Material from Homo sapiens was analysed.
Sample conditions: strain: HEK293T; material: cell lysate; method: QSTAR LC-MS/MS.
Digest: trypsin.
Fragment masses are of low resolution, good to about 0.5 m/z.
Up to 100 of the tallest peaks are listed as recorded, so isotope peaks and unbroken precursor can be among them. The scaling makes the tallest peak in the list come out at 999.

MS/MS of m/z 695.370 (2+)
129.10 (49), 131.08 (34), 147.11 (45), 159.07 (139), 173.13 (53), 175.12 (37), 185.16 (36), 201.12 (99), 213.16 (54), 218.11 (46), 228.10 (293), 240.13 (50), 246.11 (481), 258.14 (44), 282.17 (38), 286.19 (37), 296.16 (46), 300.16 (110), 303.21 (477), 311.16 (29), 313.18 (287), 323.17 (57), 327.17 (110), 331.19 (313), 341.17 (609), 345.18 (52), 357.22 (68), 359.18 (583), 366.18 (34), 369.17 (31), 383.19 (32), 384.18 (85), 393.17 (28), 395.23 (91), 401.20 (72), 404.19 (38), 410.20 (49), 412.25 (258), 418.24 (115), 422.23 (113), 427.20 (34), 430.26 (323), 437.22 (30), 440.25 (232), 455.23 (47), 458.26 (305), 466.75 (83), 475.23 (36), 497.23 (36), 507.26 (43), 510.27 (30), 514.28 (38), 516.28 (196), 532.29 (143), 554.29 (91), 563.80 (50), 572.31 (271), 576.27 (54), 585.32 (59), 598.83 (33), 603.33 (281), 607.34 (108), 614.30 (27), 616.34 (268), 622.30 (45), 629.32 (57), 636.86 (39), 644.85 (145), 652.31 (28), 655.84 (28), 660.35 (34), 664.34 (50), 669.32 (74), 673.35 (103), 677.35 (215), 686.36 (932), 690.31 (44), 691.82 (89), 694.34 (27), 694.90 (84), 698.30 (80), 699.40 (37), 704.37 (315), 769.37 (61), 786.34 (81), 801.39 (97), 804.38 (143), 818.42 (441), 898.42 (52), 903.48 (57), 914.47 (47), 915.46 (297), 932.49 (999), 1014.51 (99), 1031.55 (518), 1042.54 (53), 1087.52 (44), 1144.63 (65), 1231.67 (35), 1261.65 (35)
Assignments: 147.11: y_1 +K, 246.11: y_2 +V, 359.18: y_3 +I, 458.26: y_4 +V, 704.37: y_6 +MD, 1261.65: y_11, 258.14: b_2 +QE, 932.49: b_8, 466.75: b_8++, 1031.55: b_9 +V, 516.28: b_9++, 1144.63: b_10 +I, 129.10: y_1-H2O, 228.10: y_2-H2O, 341.17: y_3-H2O, 440.25: y_4-H2O, 240.13: b_2-H2O, 669.32: b_6-NH3, 914.47: b_8-H2O, 915.46: b_8-NH3, 1014.51: b_9-NH3, 345.18: a_3
ID: QEDKNAMDVIVK
Confidence in the match: moderate, 65%
Competing matches: QEDKANMDVIVK [very low, 30%]
The peaks leave doubt about the order of one residue pair.